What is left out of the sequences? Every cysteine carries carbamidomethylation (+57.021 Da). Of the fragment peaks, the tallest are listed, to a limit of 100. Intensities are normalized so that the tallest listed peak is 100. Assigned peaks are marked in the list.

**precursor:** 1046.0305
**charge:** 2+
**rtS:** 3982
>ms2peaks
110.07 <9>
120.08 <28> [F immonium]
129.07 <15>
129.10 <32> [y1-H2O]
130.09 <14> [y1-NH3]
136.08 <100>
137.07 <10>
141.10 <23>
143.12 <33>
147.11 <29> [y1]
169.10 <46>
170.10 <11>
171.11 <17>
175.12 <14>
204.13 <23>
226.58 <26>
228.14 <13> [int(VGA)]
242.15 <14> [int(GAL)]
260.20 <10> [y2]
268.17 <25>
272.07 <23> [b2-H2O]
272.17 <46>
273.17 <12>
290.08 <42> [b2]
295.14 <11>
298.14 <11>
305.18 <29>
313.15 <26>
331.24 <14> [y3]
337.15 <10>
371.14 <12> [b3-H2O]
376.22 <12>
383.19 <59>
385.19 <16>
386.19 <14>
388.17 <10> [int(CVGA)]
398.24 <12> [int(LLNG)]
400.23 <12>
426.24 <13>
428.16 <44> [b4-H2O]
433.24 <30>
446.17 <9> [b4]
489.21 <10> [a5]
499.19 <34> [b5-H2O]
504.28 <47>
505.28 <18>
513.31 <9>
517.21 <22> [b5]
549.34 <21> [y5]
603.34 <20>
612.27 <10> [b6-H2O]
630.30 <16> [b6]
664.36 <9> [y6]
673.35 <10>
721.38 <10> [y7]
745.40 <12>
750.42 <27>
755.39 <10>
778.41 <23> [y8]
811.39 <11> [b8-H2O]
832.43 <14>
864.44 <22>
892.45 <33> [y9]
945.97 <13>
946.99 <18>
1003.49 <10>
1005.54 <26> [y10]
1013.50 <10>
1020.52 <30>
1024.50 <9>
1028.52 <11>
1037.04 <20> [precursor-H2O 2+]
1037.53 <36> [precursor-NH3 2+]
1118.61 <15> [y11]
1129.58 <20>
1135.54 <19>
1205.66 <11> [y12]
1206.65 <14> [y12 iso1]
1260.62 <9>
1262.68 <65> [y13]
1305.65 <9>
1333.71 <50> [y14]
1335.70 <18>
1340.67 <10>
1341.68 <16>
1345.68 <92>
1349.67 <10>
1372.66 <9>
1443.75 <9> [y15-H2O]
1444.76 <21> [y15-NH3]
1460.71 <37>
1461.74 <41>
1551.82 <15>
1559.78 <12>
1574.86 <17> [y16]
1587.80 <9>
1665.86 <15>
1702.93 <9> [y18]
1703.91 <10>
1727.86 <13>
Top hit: ECVGALQAGSLLNGGDFAAIK [secure]
Calculated mass: 2090.0466 Da; Precursor mass error: -0.1 ppm; Backbone bonds with an ion: 18 of 20

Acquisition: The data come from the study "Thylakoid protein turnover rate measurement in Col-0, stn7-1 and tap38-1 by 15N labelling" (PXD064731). Derived from Arabidopsis thaliana. The study asks how state transitions affect thylakoid protein turnover in Arabidopsis. In vivo 15N labelling was used to measure turnover rates in wild type Col-0 and in stn7-1 and tap38-1 knockout mutants, which are locked in State I and State II respectively. Only two wild-type runs, at labelling time points T0 and T1, are present here. The sample: strain: Col-0; genotype: wild type; treatment: 15N metabolic labelling. The proteins underwent trypsin digestion. Fragment spectra were generated by HCD and measured on Orbitrap Exploris 240.